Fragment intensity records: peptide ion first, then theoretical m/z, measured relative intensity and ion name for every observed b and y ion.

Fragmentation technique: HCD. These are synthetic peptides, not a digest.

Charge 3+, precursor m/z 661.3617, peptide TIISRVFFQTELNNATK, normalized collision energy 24
[147.113, 21] <y1>, [215.139, 237] <b2>, [248.160, 27] <y2>, [328.223, 28] <b3>, [409.250, 14] <b7 2+>,
[445.733, 21] <y8 2+>, [509.762, 19] <y9 2+>, [546.814, 17] <b9 2+>, [547.283, 57] <y5>, [583.296, 20] <y10 2+>,
[597.338, 22] <b10 2+>, [656.830, 23] <y11 2+>, [660.367, 115] <y6>, [661.859, 587] <b11 2+>, [670.425, 31] <b6>,
[784.415, 28] <y13 2+>, [789.410, 74] <y7>, [817.493, 76] <b7>, [827.931, 140] <y14 2+>, [884.473, 1000] <y15 2+>,
[890.458, 155] <y8>, [918.486, 28] <b16 2+>, [964.561, 65] <b8>, [1018.516, 24] <y9>, [1092.620, 29] <b9>

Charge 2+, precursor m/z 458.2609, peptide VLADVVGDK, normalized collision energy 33
[147.113, 202] <y1>, [213.160, 267] <b2>, [319.161, 120] <y3>, [399.224, 50] <b4>, [408.727, 30] <y8 2+>,
[418.230, 138] <y4>, [517.298, 133] <y5>, [632.325, 164] <y6>, [703.362, 1000] <y7>, [816.446, 253] <y8>

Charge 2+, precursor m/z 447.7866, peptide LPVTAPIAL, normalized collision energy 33
[132.102, 1000] <y1>, [203.139, 574] <y2>, [211.144, 145] <b2>, [310.213, 87] <b3>, [411.260, 132] <b4>,
[482.297, 605] <b5>, [579.350, 278] <b6>, [692.434, 222] <b7>

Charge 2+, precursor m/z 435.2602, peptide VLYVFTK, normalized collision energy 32
[147.113, 241] <y1>, [213.160, 365] <b2>, [248.160, 674] <y2>, [329.184, 6] <y5 2+>, [376.223, 149] <b3>,
[385.726, 5] <y6 2+>, [395.229, 1000] <y3>, [475.292, 3] <b4>, [494.297, 328] <y4>, [657.361, 971] <y5>,
[770.445, 298] <y6>

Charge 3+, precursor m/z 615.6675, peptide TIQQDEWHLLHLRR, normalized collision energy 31
[175.119, 84] <y1>, [215.139, 134] <b2>, [291.185, 10] <y4 2+>, [331.220, 4] <y2>, [343.198, 64] <b3>,
[347.727, 15] <y5 2+>, [404.269, 19] <y6 2+>, [444.304, 4] <y3>, [471.256, 5] <b4>, [472.799, 45] <y7 2+>,
[565.838, 113] <y8 2+>, [581.363, 11] <y4>, [630.360, 210] <y9 2+>, [687.873, 216] <y10 2+>, [694.447, 7] <y5>,
[751.902, 354] <y11 2+>, [815.932, 1000] <y12 2+>, [872.474, 33] <y13 2+>

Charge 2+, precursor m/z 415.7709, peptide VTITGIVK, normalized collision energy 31
[147.113, 193] <y1>, [201.123, 403] <b2>, [246.181, 314] <y2>, [359.265, 34] <y3>, [517.334, 643] <y5>,
[630.419, 1000] <y6>, [731.466, 835] <y7>

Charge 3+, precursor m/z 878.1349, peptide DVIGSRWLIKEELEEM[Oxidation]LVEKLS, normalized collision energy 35
[106.050, 77] <y1>, [215.103, 469] <b2>, [219.134, 240] <y2>, [328.187, 94] <b3>, [347.229, 443] <y3>,
[385.208, 45] <b4>, [407.714, 25] <b7 2+>, [464.256, 40] <b8 2+>, [472.240, 33] <b5>, [476.271, 239] <y4>,
[575.340, 65] <y5>, [628.341, 165] <b6>, [649.367, 313] <b11 2+>, [688.424, 44] <y6>, [713.888, 357] <b12 2+>,
[770.430, 87] <b13 2+>, [814.421, 199] <b7>, [834.951, 101] <b14 2+>, [835.459, 142] <y7>, [899.473, 291] <b15 2+>,
[927.505, 549] <b8>, [964.502, 93] <y8>, [972.990, 254] <b16 2+>, [1029.532, 233] <b17 2+>, [1040.589, 1000] <b9>,
[1079.067, 96] <b18 2+>, [1093.545, 65] <y9>, [1143.588, 147] <b19 2+>, [1168.684, 125] <b10>, [1206.629, 51] <y10>,
[1207.635, 72] <b20 2+>, [1297.726, 44] <b11>, [1426.769, 31] <b12>

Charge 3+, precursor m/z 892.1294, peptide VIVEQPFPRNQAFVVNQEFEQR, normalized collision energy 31
[175.119, 167] <y1>, [213.160, 1000] <b2>, [303.178, 263] <y2>, [312.228, 257] <b3>, [441.271, 168] <b4>,
[569.329, 113] <b5>, [579.289, 222] <y4>, [708.331, 92] <y5>, [836.390, 167] <y6>, [931.469, 196] <y15 2+>,
[950.433, 299] <y7>, [1049.501, 358] <y8>, [1053.529, 836] <y17 2+>, [1148.569, 127] <y9>, [1182.080, 239] <y19 2+>,
[1231.614, 204] <y20 2+>

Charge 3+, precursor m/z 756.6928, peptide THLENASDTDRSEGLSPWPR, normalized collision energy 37
[175.119, 123] <y1>, [239.114, 1000] <b2>, [272.172, 156] <y2>, [352.198, 311] <b3>, [555.304, 145] <y4>,
[592.812, 393] <y10 2+>, [642.336, 121] <y5>, [700.849, 441] <y12 2+>, [812.441, 191] <y7>, [837.398, 109] <y15 2+>,
[894.419, 290] <y16 2+>, [941.484, 67] <y8>, [958.940, 497] <y17 2+>, [1015.482, 782] <y18 2+>, [1028.516, 133] <y9>

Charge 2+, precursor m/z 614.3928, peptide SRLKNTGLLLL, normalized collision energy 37
[132.102, 153] <y1>, [244.140, 130] <b2>, [245.186, 417] <y2>, [350.709, 50] <b6 2+>, [357.224, 86] <b3>,
[379.219, 131] <b7 2+>, [435.761, 532] <b8 2+>, [485.319, 175] <b4>, [492.303, 259] <b9 2+>, [548.846, 29] <b10 2+>,
[599.362, 266] <b5>, [700.410, 126] <b6>, [757.432, 275] <b7>, [870.516, 1000] <b8>, [983.600, 923] <b9>,
[1096.684, 50] <b10>

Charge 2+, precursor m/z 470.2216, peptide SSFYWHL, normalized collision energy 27
[132.102, 81] <y1>, [175.071, 574] <b2>, [269.161, 935] <y2>, [322.140, 56] <b3>, [383.190, 261] <y5 2+>,
[404.674, 15] <b6 2+>, [426.706, 23] <y6 2+>, [455.240, 655] <y3>, [618.303, 979] <y4>, [765.372, 1000] <y5>,
[852.404, 181] <y6>

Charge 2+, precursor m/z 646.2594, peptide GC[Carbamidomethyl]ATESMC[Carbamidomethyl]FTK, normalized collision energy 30
[147.113, 232] <y1>, [218.059, 770] <b2>, [248.160, 215] <y2>, [289.096, 310] <b3>, [390.144, 118] <b4>,
[395.229, 233] <y3>, [555.260, 327] <y4>, [686.300, 225] <y5>, [773.332, 695] <y6>, [902.375, 534] <y7>,
[1003.422, 952] <y8>, [1074.459, 1000] <y9>

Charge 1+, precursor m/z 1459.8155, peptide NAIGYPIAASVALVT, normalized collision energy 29
[186.087, 94] <b2>, [299.171, 279] <b3>, [356.193, 481] <b4>, [519.256, 902] <b5>, [616.309, 368] <b6>,
[729.393, 477] <b7>, [731.430, 125] <y8>, [800.430, 534] <b8>, [871.467, 776] <b9>, [941.567, 300] <y10>,
[958.499, 386] <b10>, [1057.568, 260] <b11>, [1104.630, 47] <y11>, [1128.605, 1000] <b12>, [1241.689, 486] <b13>,
[1340.757, 216] <b14>